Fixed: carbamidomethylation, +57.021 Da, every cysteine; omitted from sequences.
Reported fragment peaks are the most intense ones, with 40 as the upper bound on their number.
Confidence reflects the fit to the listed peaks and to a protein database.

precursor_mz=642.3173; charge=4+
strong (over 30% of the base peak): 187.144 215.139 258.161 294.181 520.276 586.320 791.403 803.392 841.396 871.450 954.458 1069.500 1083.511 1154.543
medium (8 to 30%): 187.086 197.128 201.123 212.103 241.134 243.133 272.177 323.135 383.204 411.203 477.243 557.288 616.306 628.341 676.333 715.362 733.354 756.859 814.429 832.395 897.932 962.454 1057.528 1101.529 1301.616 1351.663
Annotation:
mz,ion
294.181,y2
520.276,y4
803.392,y7
1069.500,y9
1351.663,y12
676.333,y12^2
733.354,y13^2
841.396,y15^2
897.932,y16^2
962.454,y17^2
243.133,b2
1101.529,b9
832.395,y15-18^2
411.203,b3-18
215.139,a2
212.103,internal NP
Suggested sequence: ELWTIEITDNPGKHEPGEPEFK, probability 99%
Molecular formula: C116H172N28O38
Calculated mass: 2565.2387 Da
Precursor mass error: +0.5 ppm
Intensity explained: 44%
Cleavages seen: 10 of 21
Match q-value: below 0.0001
Source protein: CPD (MEDL_19224, A0A8S3RAL8)
Location: 356-377
Organism: Mytilus edulis
Residues the ladder does not order: E1-L2, W3-I5, T8-D9, P11-K13, H14-E15, P16-E18, P19-E20, F21-K22

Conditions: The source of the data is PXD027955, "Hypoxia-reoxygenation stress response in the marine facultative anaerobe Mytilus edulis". The sample was obtained from Mytilus edulis. The study tests how isolated mitochondria of the blue mussel respond to acute hypoxia-reoxygenation stress (10 min anoxia then 15 min reoxygenation) compared with normoxic controls. Enriched mitochondrial phosphoproteins were analysed by label-free LC-MS/MS in five biological replicates per condition. The sample: material: digestive gland mitochondria; extract: phosphoprotein enrichment; treatment: hypoxia-reoxygenation (10 min anoxia, 15 min reoxygenation). The protein sample was treated with trypsin for digestion. What were the spectra measured on? Q Exactive.